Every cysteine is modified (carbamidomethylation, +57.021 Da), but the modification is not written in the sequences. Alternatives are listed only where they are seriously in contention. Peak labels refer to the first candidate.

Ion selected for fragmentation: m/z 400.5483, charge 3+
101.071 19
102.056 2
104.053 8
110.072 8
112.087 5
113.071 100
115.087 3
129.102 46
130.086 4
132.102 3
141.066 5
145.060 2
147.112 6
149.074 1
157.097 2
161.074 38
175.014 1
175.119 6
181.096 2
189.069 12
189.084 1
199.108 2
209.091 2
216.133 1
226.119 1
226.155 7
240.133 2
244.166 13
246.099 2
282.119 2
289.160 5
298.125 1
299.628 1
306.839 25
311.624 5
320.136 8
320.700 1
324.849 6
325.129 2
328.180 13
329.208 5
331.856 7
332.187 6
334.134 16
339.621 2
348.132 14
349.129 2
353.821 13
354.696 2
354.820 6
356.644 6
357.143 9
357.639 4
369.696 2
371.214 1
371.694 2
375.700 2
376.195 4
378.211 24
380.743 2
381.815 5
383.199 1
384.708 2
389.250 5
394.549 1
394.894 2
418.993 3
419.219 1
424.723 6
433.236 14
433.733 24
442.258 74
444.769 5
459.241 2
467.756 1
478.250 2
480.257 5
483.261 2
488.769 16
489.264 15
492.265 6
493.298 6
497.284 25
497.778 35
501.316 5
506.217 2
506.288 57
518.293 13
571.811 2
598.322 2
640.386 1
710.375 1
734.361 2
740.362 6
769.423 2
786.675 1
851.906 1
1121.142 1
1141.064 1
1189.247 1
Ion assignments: 101.07 is Q immonium | 102.06 is E immonium | 104.05 is M immonium | 112.09 is R-NH3 immonium | 129.10 is y1-H2O | 130.09 is y1-NH3 | 147.11 is y1 | 161.07 is a2 | 189.07 is b2 | 226.16 is y2-H2O | 244.17 is y2 | 320.70 is y5-NH3++ | 329.21 is y5++ | 394.55 is prec-H2O+++ | 442.26 is y7++ | 497.28 is y8-H2O++ | 497.78 is y8-NH3++ | 501.32 is y4 | 506.29 is y8++ | 571.81 is y9++ | 640.39 is y5-NH3 | 769.42 is y6-NH3
Possible identities:
#1 GMQPERTRPK | near certain
Mods: none
Formula: C49H86N18O15S
Calculated mass: 1198.6241 Da
Precursor error: -0.8 ppm
Bond coverage: 7 of 9
Source protein: DAZ-associated protein 1 (DAZAP1, Q96EP5)
Position in protein: 89-98
Protein's organism: Homo sapiens
Observed mass: 1198.623 Da
Order not fixed by the main ion series: P4-E5, T7-R8

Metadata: This sample is of Homo sapiens origin. Recorded for this sample: material: ejaculated spermatozoa. Proteins were proteolysed with trypsin. Precursors were fragmented using HCD.